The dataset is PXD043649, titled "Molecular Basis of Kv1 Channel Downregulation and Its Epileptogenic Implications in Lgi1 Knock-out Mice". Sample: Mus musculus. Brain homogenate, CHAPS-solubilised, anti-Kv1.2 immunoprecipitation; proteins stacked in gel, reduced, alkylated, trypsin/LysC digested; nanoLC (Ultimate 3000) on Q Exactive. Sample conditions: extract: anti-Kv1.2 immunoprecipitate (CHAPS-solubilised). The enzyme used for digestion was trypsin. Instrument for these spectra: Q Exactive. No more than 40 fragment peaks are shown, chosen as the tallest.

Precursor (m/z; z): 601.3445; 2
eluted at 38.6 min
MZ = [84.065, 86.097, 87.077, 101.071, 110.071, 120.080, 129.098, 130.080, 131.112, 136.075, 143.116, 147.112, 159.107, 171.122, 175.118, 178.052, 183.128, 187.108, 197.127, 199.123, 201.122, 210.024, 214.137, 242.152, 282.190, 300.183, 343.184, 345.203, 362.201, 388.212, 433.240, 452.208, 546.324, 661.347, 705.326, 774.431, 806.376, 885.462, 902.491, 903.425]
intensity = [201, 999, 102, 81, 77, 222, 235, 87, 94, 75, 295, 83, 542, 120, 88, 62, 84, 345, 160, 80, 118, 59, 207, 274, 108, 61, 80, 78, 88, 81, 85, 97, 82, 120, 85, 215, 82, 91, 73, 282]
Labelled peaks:
| m/z | ion |
|---|---|
| 147.112 | y1 |
| 362.201 | y3 |
| 433.240 | y4 |
| 546.324 | y5 |
| 661.347 | y6 |
| 774.431 | y7 |
| 902.491 | y8 |
| 187.108 | b2 |
| 885.462 | y8-NH3 |
| 86.097 | imm(L/I) |
| 101.071 | imm(Q) |
Call: SVIQLDLANTK
Probability correct: 99%
Mods: none; Chemical formula: C52H92N14O18; Calculated mass: 1200.6714 Da; Precursor mass error: +2.5 ppm; Backbone bonds with an ion: 8 of 10; Order taken from the database: S1-V2, N9-T10